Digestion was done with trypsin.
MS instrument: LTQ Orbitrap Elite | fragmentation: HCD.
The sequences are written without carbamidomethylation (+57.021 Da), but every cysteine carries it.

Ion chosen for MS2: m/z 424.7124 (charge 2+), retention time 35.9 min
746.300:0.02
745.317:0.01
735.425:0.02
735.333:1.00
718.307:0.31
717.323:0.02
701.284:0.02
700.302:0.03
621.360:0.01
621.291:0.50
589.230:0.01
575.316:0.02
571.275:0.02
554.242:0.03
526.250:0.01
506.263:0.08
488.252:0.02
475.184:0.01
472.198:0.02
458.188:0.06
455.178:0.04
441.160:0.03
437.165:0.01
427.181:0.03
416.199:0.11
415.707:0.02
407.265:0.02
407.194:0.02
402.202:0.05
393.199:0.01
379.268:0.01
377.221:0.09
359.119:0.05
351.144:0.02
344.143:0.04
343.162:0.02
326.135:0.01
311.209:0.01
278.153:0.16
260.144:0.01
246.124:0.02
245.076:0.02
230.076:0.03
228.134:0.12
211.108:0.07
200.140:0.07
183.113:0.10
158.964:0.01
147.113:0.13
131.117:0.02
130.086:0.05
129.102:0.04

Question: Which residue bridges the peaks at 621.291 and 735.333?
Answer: The gap amounts to 114.042; the matching residue is asparagine (N) at residue mass 114.043.

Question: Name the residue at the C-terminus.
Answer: Lysine (K)

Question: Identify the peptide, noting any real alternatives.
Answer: LNDEVMK (99%)

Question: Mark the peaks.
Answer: 129.102 y1-H2O, 130.086 y1-NH3, 147.113 y1, 200.140 a2, 211.108 b2-NH3, 228.134 b2, 230.076 int ND, 245.076 int DE, 260.144 y2-H2O, 278.153 y2, 326.135 b3-NH3, 343.162 b3, 344.143 int DEV, 359.119 int NDE, 377.221 y3, 415.707 prec-H2O²⁺, 416.199 prec-NH3²⁺, 455.178 b4-NH3, 458.188 int NDEV, 475.184 int DEVM, 488.252 y4-H2O, 506.263 y4, 554.242 b5-NH3, 571.275 b5, 621.291 y5, 717.323 y6-H2O, 718.307 y6-NH3, 735.333 y6

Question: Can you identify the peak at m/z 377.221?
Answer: m/z: 377.221 | Ion: y3 | Description: the last 3 residues (VMK), charge 1+